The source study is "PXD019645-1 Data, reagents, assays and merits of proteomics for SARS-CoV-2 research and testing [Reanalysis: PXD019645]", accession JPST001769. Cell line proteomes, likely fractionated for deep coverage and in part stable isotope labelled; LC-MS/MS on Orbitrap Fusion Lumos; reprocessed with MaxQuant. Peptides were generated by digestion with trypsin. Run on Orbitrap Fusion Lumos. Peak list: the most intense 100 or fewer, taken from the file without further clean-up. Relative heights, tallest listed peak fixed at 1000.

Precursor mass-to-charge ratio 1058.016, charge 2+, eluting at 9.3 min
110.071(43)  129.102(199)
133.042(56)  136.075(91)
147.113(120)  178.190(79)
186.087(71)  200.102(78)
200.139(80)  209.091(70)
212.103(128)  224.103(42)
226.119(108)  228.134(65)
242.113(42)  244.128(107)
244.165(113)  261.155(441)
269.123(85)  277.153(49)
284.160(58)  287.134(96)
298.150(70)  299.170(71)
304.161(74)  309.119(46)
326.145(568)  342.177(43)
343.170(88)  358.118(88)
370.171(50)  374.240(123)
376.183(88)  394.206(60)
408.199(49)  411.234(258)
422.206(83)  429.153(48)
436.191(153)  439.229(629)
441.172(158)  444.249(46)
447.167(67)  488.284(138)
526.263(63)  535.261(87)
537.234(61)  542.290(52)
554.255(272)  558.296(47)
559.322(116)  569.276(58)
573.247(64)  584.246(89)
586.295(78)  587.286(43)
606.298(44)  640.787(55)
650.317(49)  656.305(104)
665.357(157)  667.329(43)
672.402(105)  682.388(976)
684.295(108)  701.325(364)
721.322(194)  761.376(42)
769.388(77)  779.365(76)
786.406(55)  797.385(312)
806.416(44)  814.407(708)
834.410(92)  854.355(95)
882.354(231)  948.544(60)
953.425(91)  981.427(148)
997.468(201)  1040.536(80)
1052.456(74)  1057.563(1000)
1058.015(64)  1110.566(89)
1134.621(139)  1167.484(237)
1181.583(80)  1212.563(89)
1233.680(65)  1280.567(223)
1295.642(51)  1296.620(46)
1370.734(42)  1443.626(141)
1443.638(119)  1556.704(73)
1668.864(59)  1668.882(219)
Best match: AGASC(cam)PSGGHVADIYLANINK (firm, 99%)
Mods: carbamidomethylation on C5
Molecular formula: C90H143N27O30S
Matched intensity: 32%
Cleavages seen: 16 of 20
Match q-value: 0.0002
Observed mass: 2114.017 Da
Residues whose order the peaks leave open: A1-A3, S7-G9
Peaks accounted for: y1 +K = 147.113 | y2 +N = 261.155 | y3 +I = 374.240 | y4 +N = 488.284 | y5 +A = 559.322 | y6 +L = 672.402 | y8 +IY = 948.544 | y10 +AD = 1134.621 | y11 +V = 1233.680 | y12 +H = 1370.734 | y15^2 +SGG = 786.406 | y16 +P = 1668.864 | b3 +AGA = 200.102 | b4 +S = 287.134 | b5 +C(cam) = 447.167 | b10 = 882.354 | b11 +V = 981.427 | b12 +A = 1052.456 | b13 +D = 1167.484 | b13^2 = 584.246 | b14 +I = 1280.567 | b14^2 = 640.787 | b15 +Y = 1443.638 | b16 +L = 1556.704 | y1-H2O = 129.102 | y2-NH3 = 244.128 | y5-NH3 = 542.290 | b4-H2O = 269.123 | b5-H2O = 429.153 | a10 = 854.355 | a11 = 953.425 | p^2 = 1058.015 | internal PSG-H2O = 224.103 | internal PSG = 242.113 | internal LAN = 299.170 | internal NIN = 342.177 | internal PSGGH = 436.191 | internal PSGGHV = 535.261 | imm(H) = 110.071 | imm(C(cam)) = 133.042 | imm(Y) = 136.075